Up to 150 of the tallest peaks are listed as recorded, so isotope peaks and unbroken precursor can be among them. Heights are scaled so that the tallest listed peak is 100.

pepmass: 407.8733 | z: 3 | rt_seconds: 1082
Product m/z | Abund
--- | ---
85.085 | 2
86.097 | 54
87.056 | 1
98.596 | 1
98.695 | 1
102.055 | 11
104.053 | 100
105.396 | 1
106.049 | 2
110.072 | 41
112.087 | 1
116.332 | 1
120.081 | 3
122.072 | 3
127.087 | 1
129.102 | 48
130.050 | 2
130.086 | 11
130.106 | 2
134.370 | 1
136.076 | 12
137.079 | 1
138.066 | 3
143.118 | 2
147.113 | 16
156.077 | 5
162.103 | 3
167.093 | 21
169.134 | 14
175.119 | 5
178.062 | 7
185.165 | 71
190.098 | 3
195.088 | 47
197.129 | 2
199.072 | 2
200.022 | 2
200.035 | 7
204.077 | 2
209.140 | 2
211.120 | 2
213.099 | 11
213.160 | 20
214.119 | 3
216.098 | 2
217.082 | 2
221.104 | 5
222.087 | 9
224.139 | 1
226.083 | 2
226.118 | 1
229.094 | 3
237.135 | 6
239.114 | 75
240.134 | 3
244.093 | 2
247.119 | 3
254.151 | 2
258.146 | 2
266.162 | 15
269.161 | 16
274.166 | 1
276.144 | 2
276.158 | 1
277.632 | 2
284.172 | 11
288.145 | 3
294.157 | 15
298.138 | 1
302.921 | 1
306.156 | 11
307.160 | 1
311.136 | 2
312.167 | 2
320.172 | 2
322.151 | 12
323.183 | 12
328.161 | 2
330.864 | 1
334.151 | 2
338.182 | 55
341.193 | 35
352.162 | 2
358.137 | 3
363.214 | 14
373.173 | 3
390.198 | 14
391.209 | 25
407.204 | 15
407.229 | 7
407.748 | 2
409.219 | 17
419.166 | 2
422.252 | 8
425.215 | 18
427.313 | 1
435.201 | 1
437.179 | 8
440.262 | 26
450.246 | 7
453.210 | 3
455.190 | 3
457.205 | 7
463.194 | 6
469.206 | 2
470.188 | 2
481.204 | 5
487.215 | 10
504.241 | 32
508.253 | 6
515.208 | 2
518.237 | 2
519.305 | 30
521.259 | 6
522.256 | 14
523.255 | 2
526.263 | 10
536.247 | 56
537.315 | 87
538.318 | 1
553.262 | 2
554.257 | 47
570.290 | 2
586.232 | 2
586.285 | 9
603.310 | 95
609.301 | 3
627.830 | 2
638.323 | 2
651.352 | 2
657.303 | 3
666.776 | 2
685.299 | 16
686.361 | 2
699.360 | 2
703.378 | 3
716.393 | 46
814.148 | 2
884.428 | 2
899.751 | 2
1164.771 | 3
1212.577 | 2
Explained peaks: 104.053 is M immonium, 537.315 is y5, 239.114 is b2, 536.247 is b5-H2O, 338.182 is b3, 129.102 is y1-H2O, 195.088 is int(GH), 554.257 is b5, 110.072 is H immonium, 341.193 is y3, 440.262 is y4, 391.209 is int(PVGH), 167.093 is int(GH-CO), 425.215 is b4, 147.113 is y1, 269.161 is y5^2, 685.299 is b6, 294.157 is int(VGH), 266.162 is y2-H2O, 169.134 is int(PV-CO), 390.198 is y7-H2O^2, 323.183 is y3-H2O, 130.086 is y1-NH3, 102.055 is E immonium, 284.172 is y2, 526.263 is a5, 422.252 is y4-H2O, 237.135 is int(HV), 221.104 is b2-H2O, 657.303 is a6, 453.210 is int(HVSE), 209.140 is int(HV-CO), 217.082 is int(SE), 130.106 is y1-H2O iso1, 199.072 is int(SE-H2O), 277.632 is b5^2, 211.120 is a2, 320.172 is b3-H2O, 334.151 is b6-H2O^2, 197.129 is int(PV), 884.428 is y8, 254.151 is int(PVG), 538.318 is y5 iso1
Proposed peptide: THVSEMPVGHK
Reliability: very strong, 99%
PTMs: none
Chemical formula: C52H84N16O16S
Calculated mass: 1220.5972 Da
Share of listed intensity explained: 56%
Cleavages seen: 9 of 10
Measured neutral mass: 1220.598 Da
Order taken from the database: T1-H2

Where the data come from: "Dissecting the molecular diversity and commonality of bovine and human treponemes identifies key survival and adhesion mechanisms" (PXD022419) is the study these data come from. Sample details: organism: Treponema phagedenis; material: cell pellet. Digestion enzyme: trypsin. Recorded on Q Exactive.